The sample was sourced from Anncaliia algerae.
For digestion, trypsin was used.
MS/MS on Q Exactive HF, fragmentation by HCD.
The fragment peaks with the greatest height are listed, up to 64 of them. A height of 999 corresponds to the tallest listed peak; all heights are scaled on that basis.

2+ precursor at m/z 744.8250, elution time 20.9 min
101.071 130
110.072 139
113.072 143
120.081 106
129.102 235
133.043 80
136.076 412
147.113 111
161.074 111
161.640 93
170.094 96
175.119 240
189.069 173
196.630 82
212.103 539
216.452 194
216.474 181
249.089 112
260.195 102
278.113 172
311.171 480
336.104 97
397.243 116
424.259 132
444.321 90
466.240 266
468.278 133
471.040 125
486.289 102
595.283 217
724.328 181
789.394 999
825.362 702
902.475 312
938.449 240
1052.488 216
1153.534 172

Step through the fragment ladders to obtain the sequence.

From precursor m/z 744.8250 and charge 2+, the neutral mass comes to 1487.635 Da.

y ions in order from the C-terminus, measured from water plus a proton (19.018):
y1 175.119: +156.101 = R
y? 466.240: +291.121 = a gap that may be Q + Y (this step gives no order)
y? 595.283: +129.043 = E
y? 724.328: +129.045 = E
y? 825.362: +101.034 = T
y? 938.449: +113.087 = L/I
y? 1052.488: +114.039 = N
y? 1153.534: +101.046 = T
Taking the last y ion from MH+ leaves 335.11 = an unassigned stretch

b series, N-terminal residue first, counted from a proton (1.007):
b2 189.069: +188.062 = a gap that may be G + M, or S + T (this step gives no order)
b3 336.104: +147.035 = M(+15.99)

Reading, N- to C-terminus: [188.062]M(+15.99)TNLTEE[291.121]R (unresolved stretches are given as masses). Each L may be isoleucine.

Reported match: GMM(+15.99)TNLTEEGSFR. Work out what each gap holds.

The gap of 188.062 is GM, calculated 188.062.
The gap of 291.121 is GSF, calculated 291.122.
Peptide mass: 1487.638 Da (calculated).

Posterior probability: 0.98
Peaks accounted for: 120.081 is Imm-F, 161.074 is a2, 175.119 is y1, 189.069 is b2, 336.104 is b3, 466.240 is y4, 595.283 is y5, 724.328 is y6, 825.362 is y7, 938.449 is y8, 1052.488 is y9, 1153.534 is y10